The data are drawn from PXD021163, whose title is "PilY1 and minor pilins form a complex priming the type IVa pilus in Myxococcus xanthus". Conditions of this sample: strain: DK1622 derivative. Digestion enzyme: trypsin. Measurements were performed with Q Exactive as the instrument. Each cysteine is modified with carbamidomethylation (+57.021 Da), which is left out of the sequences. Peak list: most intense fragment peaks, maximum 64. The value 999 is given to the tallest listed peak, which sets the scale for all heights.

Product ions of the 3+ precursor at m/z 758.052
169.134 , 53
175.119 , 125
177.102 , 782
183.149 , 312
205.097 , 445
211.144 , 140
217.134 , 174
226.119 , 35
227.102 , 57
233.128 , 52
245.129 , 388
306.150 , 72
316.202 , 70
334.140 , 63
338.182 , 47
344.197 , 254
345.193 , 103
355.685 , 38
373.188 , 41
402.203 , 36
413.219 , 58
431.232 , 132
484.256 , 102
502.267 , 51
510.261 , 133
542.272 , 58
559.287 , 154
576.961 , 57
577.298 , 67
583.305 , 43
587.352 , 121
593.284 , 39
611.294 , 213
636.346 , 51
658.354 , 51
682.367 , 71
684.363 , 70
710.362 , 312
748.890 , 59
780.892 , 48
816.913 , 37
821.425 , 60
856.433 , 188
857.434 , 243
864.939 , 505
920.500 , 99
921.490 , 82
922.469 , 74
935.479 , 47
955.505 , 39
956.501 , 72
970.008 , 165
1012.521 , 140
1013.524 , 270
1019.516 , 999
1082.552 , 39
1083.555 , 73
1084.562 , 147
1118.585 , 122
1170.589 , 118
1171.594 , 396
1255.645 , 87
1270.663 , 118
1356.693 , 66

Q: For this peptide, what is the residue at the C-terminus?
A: Residue: arginine (R).

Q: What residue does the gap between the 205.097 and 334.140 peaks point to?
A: The residue matching the gap of 129.043 is glutamate (E), residue mass 129.043.

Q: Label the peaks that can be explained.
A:
mz,ion
175.119,y1
177.102,a2
183.149,int. PL-28
205.097,b2
211.144,int. PL
226.119,int. PAG
227.102,int. EP
334.140,b3
338.182,int. THV
373.188,int. PAGF
510.261,y9^2
587.352,y5
611.294,int. PAGFTH
684.363,y6-18
780.892,y14^2
856.433,y16-17^2
864.939,y16^2
921.490,y17^2
922.469,y8
970.008,y18^2
1019.516,y9
1118.585,y10
1255.645,y11
1356.693,y12

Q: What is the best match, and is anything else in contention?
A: GFEPLPAGFTHVPYGDLEAVR - 0.99

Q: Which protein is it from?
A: Acetylornithine aminotransferase (argD, P59318), residues 173 to 193.

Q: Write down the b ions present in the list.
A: b2 and b3.

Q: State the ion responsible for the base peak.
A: m/z 1019.516 is assigned as y9, that is, the last 9 residues (PYGDLEAVR), charge 1+.